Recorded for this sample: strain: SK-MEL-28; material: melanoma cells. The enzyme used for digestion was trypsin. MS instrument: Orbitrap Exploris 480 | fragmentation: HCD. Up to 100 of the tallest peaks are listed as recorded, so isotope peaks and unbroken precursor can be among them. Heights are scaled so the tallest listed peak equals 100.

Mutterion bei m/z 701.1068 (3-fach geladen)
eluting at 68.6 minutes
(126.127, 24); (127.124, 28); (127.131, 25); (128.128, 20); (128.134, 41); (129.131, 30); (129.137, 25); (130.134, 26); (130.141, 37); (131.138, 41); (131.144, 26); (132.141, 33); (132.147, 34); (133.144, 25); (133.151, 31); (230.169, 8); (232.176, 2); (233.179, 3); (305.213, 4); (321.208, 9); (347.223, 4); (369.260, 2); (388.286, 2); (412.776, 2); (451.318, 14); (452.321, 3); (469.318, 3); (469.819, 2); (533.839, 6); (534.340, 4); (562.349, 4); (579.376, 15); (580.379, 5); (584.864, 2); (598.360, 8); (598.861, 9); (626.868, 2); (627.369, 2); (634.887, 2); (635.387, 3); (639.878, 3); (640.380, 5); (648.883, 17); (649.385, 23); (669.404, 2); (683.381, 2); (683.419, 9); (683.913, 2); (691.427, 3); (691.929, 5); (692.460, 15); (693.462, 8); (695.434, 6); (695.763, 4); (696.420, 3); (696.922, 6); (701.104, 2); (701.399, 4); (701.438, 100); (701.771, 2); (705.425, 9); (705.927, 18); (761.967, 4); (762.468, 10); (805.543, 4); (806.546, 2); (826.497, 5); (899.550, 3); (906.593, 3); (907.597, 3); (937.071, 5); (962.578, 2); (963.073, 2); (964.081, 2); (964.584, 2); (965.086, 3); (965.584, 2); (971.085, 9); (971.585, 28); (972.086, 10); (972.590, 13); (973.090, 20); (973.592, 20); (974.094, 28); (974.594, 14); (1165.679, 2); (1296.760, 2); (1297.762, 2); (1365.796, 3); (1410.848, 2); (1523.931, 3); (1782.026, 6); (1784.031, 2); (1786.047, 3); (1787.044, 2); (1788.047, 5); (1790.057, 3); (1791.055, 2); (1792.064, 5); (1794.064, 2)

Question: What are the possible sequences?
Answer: [+304.2071]-K[+304.2071]SLEETIIQK[+304.2071]
Certainty: 0.99

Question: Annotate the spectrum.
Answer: 451.32 y1, 579.38 y2, 692.46 y3, 805.54 y4, 906.59 y5, 369.26 b1++, 412.78 b2++, 469.32 b3++, 533.84 b4++, 598.36 b5++, 1296.76 b6, 648.88 b6++, 705.43 b7++, 761.97 b8++, 562.35 y2-NH3, 639.88 b6-H2O++, 696.42 b7-H2O++, 695.43 precursor-NH3+++, 701.10 precursor+++, 305.21 cleaved tag, 126.13 tag reporter, 127.12 tag reporter, 127.13 tag reporter, 128.13 tag reporter, 128.13 tag reporter, 129.13 tag reporter, 129.14 tag reporter, 130.13 tag reporter, 130.14 tag reporter, 131.14 tag reporter, 131.14 tag reporter, 132.14 tag reporter, 132.15 tag reporter, 133.14 tag reporter, 133.15 tag reporter, 452.32 y1 M+1, 469.82 b3++ M+1, 534.34 b4++ M+1, 580.38 y2 M+1, 598.86 b5++ M+1, 640.38 b6-H2O++ M+1, 649.39 b6++ M+1, 693.46 y3 M+1, 695.76 precursor-NH3+++ M+1, 806.55 y4 M+1, 907.60 y5 M+1, 1297.76 b6 M+1

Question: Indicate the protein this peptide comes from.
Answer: Golgi-specific brefeldin A-resistance guanine nucleotide exchange factor 1 (GBF1, Q92538), residues 945 to 954.

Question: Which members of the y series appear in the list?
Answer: y1, y2, y3, y4 and y5.